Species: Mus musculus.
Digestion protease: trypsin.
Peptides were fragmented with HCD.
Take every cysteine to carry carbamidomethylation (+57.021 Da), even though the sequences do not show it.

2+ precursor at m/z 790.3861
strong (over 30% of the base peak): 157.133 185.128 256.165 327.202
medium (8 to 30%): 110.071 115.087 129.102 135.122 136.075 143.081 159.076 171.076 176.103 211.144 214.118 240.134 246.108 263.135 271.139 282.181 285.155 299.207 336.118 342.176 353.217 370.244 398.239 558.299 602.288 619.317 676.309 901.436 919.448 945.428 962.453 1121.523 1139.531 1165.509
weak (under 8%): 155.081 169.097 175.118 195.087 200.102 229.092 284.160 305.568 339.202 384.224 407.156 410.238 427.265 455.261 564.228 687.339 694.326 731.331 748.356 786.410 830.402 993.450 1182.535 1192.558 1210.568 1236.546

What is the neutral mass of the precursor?
1578.758 Da; that is (m/z − 1.00728) times 2.

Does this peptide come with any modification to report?
Yes. Modification(s): citrullination on R15.

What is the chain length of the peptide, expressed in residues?
15 residues in total.

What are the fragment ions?
AA-CO internal 115.09, imm Y 136.08, AA internal 143.08, a(2) 157.13, y(1)-NH3 159.08, y(1) 176.10, b(2) 185.13, AAG internal 200.10, AAA internal 214.12, NN internal 229.09, y(2)-NH3 246.11, b(3) 256.17, y(2) 263.14, AAAG internal 271.14, a(4) 299.21, b(4) 327.20, GYD internal 336.12, a(5) 370.24, b(5) 398.24, AGYD internal 407.16, a(6) 427.27, b(6) 455.26, y(5)-NH3 602.29, y(5) 619.32, b(14)-NH3 2+ 694.33, y(6)-NH3 731.33, y(6) 748.36, y(7)-NH3 830.40, y(8)-NH3 945.43, y(8) 962.45, y(10)-NH3 1165.51, y(10) 1182.54, y(11)-NH3 1236.55

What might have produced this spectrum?
* ALAAAGYDVEKNNSR(cit): high